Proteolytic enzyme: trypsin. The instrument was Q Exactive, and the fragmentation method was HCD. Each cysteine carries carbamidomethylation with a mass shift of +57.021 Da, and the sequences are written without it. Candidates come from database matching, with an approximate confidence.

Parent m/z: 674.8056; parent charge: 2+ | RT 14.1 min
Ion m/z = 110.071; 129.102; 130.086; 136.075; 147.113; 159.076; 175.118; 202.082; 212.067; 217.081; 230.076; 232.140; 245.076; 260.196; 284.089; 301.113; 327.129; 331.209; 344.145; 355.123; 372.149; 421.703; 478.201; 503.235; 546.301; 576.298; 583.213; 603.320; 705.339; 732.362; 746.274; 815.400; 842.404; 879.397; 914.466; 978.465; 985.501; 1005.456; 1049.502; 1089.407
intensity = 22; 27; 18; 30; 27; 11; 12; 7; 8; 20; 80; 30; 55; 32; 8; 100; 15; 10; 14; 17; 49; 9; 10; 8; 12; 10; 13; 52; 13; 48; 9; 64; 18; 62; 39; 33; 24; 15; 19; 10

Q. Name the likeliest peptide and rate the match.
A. DEVYHENSDLK (prob. 0.99)

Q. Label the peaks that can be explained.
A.
m/z 147.113: y1
m/z 260.196: y2
m/z 576.298: y5
m/z 705.339: y6
m/z 842.404: y7
m/z 421.703: y7²⁺
m/z 1005.456: y8
m/z 503.235: y8²⁺
m/z 245.076: b2
m/z 344.145: b3
m/z 1089.407: b9
m/z 129.102: y1-H2O
m/z 130.086: y1-NH3
m/z 217.081: a2
m/z 110.071: immonium H
m/z 136.075: immonium Y

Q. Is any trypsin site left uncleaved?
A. There are none.